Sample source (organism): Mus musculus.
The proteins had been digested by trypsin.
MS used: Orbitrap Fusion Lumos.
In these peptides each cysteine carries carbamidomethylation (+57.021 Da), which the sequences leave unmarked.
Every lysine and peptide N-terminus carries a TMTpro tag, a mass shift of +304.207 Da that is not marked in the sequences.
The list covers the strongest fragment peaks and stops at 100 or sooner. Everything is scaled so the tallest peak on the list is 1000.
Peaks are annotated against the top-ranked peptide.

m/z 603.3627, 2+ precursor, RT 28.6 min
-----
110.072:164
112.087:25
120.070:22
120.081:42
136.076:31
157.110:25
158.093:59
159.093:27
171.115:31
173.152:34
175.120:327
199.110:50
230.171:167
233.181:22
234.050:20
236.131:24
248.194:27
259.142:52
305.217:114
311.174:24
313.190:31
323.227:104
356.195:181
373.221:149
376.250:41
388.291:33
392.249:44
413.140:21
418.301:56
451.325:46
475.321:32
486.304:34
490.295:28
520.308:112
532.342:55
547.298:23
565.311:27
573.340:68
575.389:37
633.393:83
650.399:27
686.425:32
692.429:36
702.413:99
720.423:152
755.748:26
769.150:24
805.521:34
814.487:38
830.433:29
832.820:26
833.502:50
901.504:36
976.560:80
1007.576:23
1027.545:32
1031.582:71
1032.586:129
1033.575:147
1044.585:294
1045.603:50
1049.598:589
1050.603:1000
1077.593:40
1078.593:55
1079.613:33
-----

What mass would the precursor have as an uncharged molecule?
1204.711 Da, found by subtracting 1.00728 from the m/z and multiplying the difference by 2.

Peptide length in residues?
Its length is 8 residues.

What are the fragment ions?
| m/z | ion |
|---|---|
| 175.120 | y(1) |
| 373.221 | y(3) |
| 486.304 | y(4) |
| 573.340 | y(5) |
| 686.425 | y(6) |
| 814.487 | y(7) |
| 392.249 | b(1) |
| 520.308 | b(2) |
| 633.393 | b(3) |
| 720.423 | b(4) |
| 833.502 | b(5) |
| 157.110 | y(1)-18 |
| 158.093 | y(1)-17 |
| 259.142 | y(2)-17 |
| 356.195 | y(3)-17 |
| 702.413 | b(4)-18 |
| 692.429 | a(4) |
| 112.087 | R-17 immonium |
| 305.217 | intact tag |

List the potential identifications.
SQISIPTR (0.99)

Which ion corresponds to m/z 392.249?
The ion b(1) accounts for m/z 392.249: the first residue (S), charge 1+.